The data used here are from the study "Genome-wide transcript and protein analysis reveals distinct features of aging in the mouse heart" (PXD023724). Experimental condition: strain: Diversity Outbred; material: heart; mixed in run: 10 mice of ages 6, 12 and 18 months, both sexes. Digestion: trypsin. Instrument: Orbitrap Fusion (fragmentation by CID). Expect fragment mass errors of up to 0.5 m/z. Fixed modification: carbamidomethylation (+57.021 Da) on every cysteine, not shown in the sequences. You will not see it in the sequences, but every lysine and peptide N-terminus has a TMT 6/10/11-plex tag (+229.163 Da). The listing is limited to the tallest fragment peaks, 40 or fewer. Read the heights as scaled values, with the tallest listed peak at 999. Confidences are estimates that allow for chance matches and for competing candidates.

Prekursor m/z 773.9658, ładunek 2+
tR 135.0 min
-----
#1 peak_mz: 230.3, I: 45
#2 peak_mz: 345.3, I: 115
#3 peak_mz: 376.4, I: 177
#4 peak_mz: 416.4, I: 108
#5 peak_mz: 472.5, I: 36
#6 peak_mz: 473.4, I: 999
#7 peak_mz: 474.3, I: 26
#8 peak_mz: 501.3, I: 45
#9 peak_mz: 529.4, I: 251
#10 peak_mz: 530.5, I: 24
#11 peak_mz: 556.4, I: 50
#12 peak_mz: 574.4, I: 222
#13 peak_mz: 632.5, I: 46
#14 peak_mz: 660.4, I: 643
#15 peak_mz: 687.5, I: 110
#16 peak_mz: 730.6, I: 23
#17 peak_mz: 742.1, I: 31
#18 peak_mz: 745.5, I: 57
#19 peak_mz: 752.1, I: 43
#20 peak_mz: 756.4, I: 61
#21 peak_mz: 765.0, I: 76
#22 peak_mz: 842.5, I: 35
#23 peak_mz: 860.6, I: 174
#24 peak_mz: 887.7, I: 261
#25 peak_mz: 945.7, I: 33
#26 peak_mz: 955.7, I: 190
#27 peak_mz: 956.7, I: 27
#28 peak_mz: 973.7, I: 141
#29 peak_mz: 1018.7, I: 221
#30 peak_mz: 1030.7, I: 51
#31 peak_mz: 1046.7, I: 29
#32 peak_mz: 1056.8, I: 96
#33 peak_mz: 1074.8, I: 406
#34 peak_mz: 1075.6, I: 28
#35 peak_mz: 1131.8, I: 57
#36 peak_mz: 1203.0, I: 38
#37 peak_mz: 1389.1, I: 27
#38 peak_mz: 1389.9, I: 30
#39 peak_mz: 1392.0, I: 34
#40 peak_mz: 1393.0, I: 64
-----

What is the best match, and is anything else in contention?
DALMISLTPK [near certain, 99%]

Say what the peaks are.
* 473.4 = y2
* 660.4 = b4
* 1074.8 = b8
* 887.7 = y6
* 529.4 = b3
* 574.4 = y3
* 1018.7 = y7
* 955.7 = b7-18
* 376.4 = y1
* 860.6 = b6
* 973.7 = b7
* 345.3 = b1
* 687.5 = y4
* 416.4 = b2
* 1056.8 = b8-18
* 765.0 = precursor-18^2+
* 745.5 = a5
* 1131.8 = y8
* 556.4 = y3-18
* 632.5 = a4
* 1203.0 = y9
* 842.5 = b6-18
* 945.7 = a7
* 1046.7 = a8
* 1075.6 = b8 M+1
* 956.7 = b7-18 M+1
* 474.3 = y2 M+1
* 530.5 = b3 M+1

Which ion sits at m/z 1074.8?
The peak at m/z 1074.8 is the ion b8, which here means the first 8 residues (DALMISLT), charge 1+.

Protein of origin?
Ig gamma-3 chain C region (P03987), residues 131 to 140 (not unique: other genes encoding it, 1).

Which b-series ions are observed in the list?
b1, b2, b3, b4, b6, b7 and b8.